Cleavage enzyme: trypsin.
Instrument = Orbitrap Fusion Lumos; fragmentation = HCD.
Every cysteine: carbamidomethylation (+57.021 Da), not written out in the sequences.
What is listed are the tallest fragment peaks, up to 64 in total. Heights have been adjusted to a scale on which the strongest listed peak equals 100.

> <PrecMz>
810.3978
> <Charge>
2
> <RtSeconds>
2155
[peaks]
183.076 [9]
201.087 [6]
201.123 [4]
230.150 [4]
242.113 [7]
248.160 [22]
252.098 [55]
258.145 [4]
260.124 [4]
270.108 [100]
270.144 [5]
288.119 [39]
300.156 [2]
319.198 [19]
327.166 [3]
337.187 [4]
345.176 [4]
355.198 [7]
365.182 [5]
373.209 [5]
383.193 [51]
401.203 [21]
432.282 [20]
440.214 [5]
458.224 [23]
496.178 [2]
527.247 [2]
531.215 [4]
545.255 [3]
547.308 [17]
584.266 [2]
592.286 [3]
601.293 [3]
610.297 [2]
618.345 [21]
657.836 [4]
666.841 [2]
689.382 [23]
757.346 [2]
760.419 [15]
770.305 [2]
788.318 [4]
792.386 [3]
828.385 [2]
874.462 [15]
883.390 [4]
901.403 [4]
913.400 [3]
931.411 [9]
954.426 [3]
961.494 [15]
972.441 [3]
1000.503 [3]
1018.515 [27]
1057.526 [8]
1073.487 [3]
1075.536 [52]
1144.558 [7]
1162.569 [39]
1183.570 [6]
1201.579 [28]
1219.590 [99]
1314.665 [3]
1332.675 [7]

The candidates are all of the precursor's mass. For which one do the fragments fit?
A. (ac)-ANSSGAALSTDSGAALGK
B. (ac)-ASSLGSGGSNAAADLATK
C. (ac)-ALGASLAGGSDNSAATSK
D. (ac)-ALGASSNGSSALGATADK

Answer: B
Series b and y, matched ions: 0 for A, 23 for B, 1 for C and 1 for D.

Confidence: 0.99
Peak identities:
- 248.160: y(2)
- 319.198: y(3)
- 432.282: y(4)
- 547.308: y(5)
- 618.345: y(6)
- 689.382: y(7)
- 760.419: y(8)
- 874.462: y(9)
- 961.494: y(10)
- 1018.515: y(11)
- 1075.536: y(12)
- 1162.569: y(13)
- 1219.590: y(14)
- 610.297: y(14)(2+)
- 1332.675: y(15)
- 666.841: y(15)(2+)
- 201.087: b(2)
- 288.119: b(3)
- 401.203: b(4)
- 458.224: b(5)
- 545.255: b(6)
- 931.411: b(11)
- 1073.487: b(13)
- 230.150: y(2)-H2O
- 1000.503: y(11)-H2O
- 1057.526: y(12)-H2O
- 1144.558: y(13)-H2O
- 1201.579: y(14)-H2O
- 601.293: y(14)-H2O(2+)
- 1314.665: y(15)-H2O
- 657.836: y(15)-H2O(2+)
- 183.076: b(2)-H2O
- 270.108: b(3)-H2O
- 383.193: b(4)-H2O
- 440.214: b(5)-H2O
- 527.247: b(6)-H2O
- 584.266: b(7)-H2O
- 913.400: b(11)-H2O
- 260.124: a(3)
- 373.209: a(4)
- 201.123: internal-SL
- 258.145: internal-SLG
- 300.156: internal-ADL
- 345.176: internal-SSLG